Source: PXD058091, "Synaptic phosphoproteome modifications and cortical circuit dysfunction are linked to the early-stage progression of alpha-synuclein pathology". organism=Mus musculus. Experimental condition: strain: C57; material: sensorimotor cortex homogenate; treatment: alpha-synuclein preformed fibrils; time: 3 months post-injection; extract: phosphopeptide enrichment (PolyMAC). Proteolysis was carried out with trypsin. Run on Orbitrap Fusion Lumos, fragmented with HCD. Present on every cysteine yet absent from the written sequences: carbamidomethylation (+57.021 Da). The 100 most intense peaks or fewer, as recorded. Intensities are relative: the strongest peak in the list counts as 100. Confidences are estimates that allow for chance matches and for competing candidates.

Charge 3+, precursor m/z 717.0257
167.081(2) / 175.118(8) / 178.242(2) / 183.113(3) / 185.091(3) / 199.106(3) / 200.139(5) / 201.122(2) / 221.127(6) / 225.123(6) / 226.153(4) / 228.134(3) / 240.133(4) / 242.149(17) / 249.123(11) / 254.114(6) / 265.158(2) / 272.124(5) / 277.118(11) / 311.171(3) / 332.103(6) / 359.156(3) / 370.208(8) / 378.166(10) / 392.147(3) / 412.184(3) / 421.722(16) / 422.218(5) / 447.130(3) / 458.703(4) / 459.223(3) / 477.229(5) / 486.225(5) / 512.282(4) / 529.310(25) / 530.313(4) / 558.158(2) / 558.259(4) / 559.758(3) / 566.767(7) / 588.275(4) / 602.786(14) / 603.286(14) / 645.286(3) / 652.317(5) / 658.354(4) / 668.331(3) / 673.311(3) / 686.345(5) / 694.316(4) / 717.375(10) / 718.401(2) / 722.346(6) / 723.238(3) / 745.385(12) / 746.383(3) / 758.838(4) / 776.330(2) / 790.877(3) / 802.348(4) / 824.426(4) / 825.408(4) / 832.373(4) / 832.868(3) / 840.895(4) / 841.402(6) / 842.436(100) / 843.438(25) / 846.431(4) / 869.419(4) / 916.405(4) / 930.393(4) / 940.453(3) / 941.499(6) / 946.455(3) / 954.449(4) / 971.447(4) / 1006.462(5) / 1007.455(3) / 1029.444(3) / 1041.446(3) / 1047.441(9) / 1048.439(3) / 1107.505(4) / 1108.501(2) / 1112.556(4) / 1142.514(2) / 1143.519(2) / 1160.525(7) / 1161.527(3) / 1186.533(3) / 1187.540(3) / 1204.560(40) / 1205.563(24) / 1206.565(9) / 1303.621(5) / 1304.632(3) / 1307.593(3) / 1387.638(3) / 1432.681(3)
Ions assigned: {"225.123": "b2-17", "242.149": "b2", "370.208": "b3", "378.166": "int TFE", "477.229": "int VTFE", "602.786": "y10^2+", "603.286": "y10^2+ M+1", "652.317": "y11^2+", "832.373": "y14-17^2+", "832.868": "y14-17^2+ M+1", "840.895": "y14^2+", "841.402": "y14^2+ M+1", "846.431": "b7", "954.449": "y16^2+", "1006.462": "y8", "1107.505": "y9", "1108.501": "y9 M+1", "1186.533": "y10-18", "1187.540": "y10-17", "1204.560": "y10", "1205.563": "y10 M+1", "1206.565": "y10 M+2", "1303.621": "b11", "1304.632": "b11 M+1", "1432.681": "b12"}
Peptide: LQQVTFEVPTCEGKEQQK
ID confidence: 0.99
Precursor mass error: +1.5 ppm | Explained intensity: 31% | Backbone bonds with an ion: 9 of 17 | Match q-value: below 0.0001 | Source protein: Synaptoporin (Synpr, Q8BGN8) | Protein positions: 51-68 | Taxon: Mus musculus | Residues the ladder does not order: L1-Q2, T5-E7, G13-K18